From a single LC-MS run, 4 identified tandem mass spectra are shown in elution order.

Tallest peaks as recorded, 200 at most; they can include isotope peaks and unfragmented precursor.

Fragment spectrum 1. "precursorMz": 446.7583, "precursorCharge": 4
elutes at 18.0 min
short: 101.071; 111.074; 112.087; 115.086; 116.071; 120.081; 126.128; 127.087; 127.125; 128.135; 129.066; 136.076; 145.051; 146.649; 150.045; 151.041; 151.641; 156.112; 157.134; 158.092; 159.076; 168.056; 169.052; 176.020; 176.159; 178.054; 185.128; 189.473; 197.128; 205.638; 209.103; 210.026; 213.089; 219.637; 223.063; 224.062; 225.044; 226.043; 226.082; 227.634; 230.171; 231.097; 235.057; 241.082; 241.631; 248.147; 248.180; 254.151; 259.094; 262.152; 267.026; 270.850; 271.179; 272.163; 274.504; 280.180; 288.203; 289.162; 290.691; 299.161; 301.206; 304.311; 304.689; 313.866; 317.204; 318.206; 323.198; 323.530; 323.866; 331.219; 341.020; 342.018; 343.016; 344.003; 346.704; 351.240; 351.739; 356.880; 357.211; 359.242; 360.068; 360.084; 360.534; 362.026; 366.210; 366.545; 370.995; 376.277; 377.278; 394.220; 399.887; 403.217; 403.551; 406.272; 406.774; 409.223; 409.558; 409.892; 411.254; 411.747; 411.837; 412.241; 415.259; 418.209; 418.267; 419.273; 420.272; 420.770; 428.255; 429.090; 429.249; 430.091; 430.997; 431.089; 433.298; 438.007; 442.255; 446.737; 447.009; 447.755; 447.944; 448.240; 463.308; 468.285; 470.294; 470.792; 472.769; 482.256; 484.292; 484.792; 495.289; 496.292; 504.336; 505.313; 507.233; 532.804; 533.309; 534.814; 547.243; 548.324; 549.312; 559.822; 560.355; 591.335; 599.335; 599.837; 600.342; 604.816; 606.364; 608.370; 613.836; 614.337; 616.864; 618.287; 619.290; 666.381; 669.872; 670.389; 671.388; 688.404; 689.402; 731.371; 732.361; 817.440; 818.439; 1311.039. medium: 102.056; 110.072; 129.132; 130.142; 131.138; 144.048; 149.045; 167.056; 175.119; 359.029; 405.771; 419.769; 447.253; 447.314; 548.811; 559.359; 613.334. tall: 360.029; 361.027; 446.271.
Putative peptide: [TMT6plex]-K[TMT6plex]NHEEEISALR, very strong, 99%
Modified residues: a TMT 6/10/11-plex tag on the N-terminus and a TMT 6/10/11-plex tag on K1
Elemental formula: C71[13C]8H132N20[15N]2O24
Precursor mass error: +2.6 ppm
Share of listed intensity explained: 33%
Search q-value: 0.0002
Neutral mass: 1783.004 Da
Residues whose order the peaks leave open: K1-N2
Explained peaks:
mz,ion
419.769,b3++
613.334,b6++
175.119,y1
102.056,imm(E)
110.072,imm(H)
548.811,b5++
129.132,reporter ion
131.138,reporter ion
130.142,reporter ion
559.359,y5
484.292,b4++
128.135,reporter ion
127.125,reporter ion
126.128,reporter ion
230.171,tag ion
613.836,b6++ isotope
366.210,b5+++
351.240,b2++
359.242,y3
323.198,b4+++
420.272,b3++ isotope
549.312,b5++ isotope
409.223,y7++
688.404,y6
817.440,y7
271.179,y2-NH3
484.792,b4++ isotope
288.203,y2
366.545,b5+++ isotope
428.255,y4-H2O
429.249,y4-NH3
323.530,b4+++ isotope
158.092,y1-NH3
280.180,y5++
689.402,y6 isotope
818.439,y7 isotope
351.739,b2++ isotope
670.389,y6-H2O
411.254,b3-NH3++
614.337,b6++ 2nd isotope
442.255,precursor-H2O++++
420.770,b3++ 2nd isotope
604.816,b6-NH3++
671.388,y6-H2O isotope
272.163,int(ISA)
669.872,b7++
112.087,imm(R-NH3)
111.074,imm(H) isotope
323.866,b4+++ 2nd isotope
254.151,int(ISA-H2O)
Probable second peptide in the scan: [TMT6plex]-AHGLLAEENR [z=3] - y2 289.162, b3 495.289, b4 608.370, y5 618.287, y6 731.371

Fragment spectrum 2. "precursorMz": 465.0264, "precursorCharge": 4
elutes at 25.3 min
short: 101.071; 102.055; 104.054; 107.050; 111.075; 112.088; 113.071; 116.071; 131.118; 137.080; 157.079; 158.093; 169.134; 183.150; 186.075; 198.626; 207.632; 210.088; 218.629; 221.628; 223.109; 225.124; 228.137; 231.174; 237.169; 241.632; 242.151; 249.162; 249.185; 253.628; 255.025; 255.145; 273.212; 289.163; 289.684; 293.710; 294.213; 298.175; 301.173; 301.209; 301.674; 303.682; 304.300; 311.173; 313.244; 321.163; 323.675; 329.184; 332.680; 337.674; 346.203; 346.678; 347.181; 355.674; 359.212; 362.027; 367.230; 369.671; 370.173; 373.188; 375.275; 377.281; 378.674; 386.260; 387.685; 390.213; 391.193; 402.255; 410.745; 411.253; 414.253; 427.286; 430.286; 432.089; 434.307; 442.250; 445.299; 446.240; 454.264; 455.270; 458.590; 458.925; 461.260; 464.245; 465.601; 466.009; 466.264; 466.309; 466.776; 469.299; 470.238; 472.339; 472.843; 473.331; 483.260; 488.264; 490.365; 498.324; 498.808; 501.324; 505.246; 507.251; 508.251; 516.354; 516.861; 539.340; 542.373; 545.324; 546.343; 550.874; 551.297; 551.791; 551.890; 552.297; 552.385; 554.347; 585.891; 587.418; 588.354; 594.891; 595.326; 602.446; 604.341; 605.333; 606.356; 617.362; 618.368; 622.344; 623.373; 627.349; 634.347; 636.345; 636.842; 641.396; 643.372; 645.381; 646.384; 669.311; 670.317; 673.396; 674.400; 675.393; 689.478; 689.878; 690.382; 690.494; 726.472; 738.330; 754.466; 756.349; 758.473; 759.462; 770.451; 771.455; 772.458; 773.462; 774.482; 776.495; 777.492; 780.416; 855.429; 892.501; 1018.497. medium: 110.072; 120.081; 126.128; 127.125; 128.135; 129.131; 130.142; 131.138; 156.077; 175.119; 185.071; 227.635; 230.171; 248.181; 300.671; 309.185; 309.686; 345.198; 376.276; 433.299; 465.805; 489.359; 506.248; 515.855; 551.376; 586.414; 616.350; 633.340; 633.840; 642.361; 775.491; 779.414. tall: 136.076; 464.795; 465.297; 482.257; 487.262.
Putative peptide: [TMT6plex]-EM[Oxidation]YSASK[TMT6plex]PLK[TMT6plex], very strong, 99%
Modified residues: a TMT 6/10/11-plex tag on the N-terminus, oxidation on M2, a TMT 6/10/11-plex tag on K7 and a TMT 6/10/11-plex tag on K10
Elemental formula: C75[13C]12H144N15[15N]3O23S
Precursor mass error: +4.2 ppm
Share of listed intensity explained: 28%
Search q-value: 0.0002
Neutral mass: 1856.076 Da
Residues whose order the peaks leave open: none
Explained peaks:
mz,ion
136.076,imm(Y)
230.171,tag ion
376.276,y1
586.414,y3
506.248,b2
127.125,reporter ion
126.128,reporter ion
130.142,reporter ion
551.376,y6++
131.138,reporter ion
129.131,reporter ion
128.135,reporter ion
515.855,y5++
489.359,y2
516.354,y5++ isotope
359.212,b1
587.418,y3 isotope
594.891,y7++
293.710,y3++
669.311,b3
472.339,y4++
377.281,y1 isotope
507.251,b2 isotope
442.250,b2-CH4SO
137.080,imm(Y) isotope
472.843,y4++ isotope
756.349,b4
636.345,b7++
738.330,b4-H2O
231.174,tag ion isotope
670.317,b3 isotope
508.251,b2 2nd isotope
294.213,y3++ isotope
636.842,b7++ isotope
490.365,y2 isotope
542.373,y6-H2O++
585.891,y7-H2O++
104.054,imm(M)
102.055,imm(E)

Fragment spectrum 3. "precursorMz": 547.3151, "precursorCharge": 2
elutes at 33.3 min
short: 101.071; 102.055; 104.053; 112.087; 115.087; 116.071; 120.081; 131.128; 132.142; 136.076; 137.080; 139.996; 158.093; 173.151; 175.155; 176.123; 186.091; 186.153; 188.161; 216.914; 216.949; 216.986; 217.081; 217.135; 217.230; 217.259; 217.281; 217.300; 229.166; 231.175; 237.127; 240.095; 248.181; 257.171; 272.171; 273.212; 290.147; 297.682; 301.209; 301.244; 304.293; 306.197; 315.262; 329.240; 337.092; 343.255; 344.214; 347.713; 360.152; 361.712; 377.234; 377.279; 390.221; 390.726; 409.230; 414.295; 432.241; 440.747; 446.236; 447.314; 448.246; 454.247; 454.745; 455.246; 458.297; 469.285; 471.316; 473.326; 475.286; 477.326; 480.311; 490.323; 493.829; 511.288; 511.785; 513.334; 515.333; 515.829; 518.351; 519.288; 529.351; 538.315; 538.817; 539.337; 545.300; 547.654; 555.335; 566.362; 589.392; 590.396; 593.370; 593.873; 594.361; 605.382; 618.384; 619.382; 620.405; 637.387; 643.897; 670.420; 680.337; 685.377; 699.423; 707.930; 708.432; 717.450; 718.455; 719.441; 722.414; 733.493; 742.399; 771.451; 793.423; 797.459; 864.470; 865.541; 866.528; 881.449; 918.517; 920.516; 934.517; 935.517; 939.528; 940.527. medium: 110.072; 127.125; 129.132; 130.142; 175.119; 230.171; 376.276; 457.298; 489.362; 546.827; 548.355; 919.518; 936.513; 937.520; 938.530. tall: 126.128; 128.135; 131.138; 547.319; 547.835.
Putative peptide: [TMT6plex]-ALGFVSDR, very strong, 99%
Modified residues: a TMT 6/10/11-plex tag on the N-terminus
Elemental formula: C46[13C]4H81N12[15N]O14
Precursor mass error: +2.4 ppm
Share of listed intensity explained: 49%
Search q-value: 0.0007
Neutral mass: 1092.616 Da
Residues whose order the peaks leave open: none
Explained peaks:
mz,ion
547.319,precursor++
131.138,reporter ion
126.128,reporter ion
128.135,reporter ion
130.142,reporter ion
127.125,reporter ion
175.119,y1
129.132,reporter ion
230.171,tag ion
919.518,b7
301.209,b1
120.081,imm(F)
618.384,b4
158.093,y1-NH3
920.516,b7 isotope
717.450,b5
471.316,b3
112.087,imm(R-NH3)
718.455,b5 isotope
680.337,y6
176.123,y1 isotope
360.152,y3-NH3
793.423,y7
231.175,tag ion isotope
273.212,a1
619.382,b4 isotope
414.295,b2
538.315,precursor-H2O++
132.142,reporter ion isotope
290.147,y2

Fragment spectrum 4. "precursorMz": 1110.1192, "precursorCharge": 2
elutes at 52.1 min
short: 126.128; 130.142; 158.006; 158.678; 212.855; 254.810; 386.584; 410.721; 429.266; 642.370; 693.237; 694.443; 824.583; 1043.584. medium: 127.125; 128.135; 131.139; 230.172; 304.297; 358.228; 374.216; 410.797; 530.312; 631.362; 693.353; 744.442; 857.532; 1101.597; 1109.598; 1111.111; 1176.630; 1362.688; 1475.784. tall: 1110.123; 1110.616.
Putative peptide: [TMT6plex]-QATTIIADNIIFLSDQAR, strong, 90%
Modified residues: a TMT 6/10/11-plex tag on the N-terminus
Elemental formula: C95[13C]4H164N25[15N]O31
Precursor mass error: +3.5 ppm
Share of listed intensity explained: 36%
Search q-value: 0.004
Neutral mass: 2218.224 Da
Residues whose order the peaks leave open: A7-D8, N9-D15, Q16-R18
Explained peaks:
mz,ion
744.442,b5
631.362,b4
374.216,y3
358.228,b1
128.135,reporter ion
1362.688,y12
1176.630,y10
857.532,b6
1101.597,precursor-NH3++
1475.784,y13
530.312,b3
131.139,reporter ion
127.125,reporter ion
230.172,tag ion
1043.584,b8
130.142,reporter ion
126.128,reporter ion
429.266,b2

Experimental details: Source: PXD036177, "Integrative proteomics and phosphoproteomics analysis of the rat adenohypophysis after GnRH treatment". The biological material was derived from Rattus norvegicus. Recorded for this sample: material: adenohypophysis; multiplexed conditions: negative control and GnRH (gonadorelin) treated. Enzyme: trypsin. MS2 spectra: HCD, acquired on Q Exactive HF.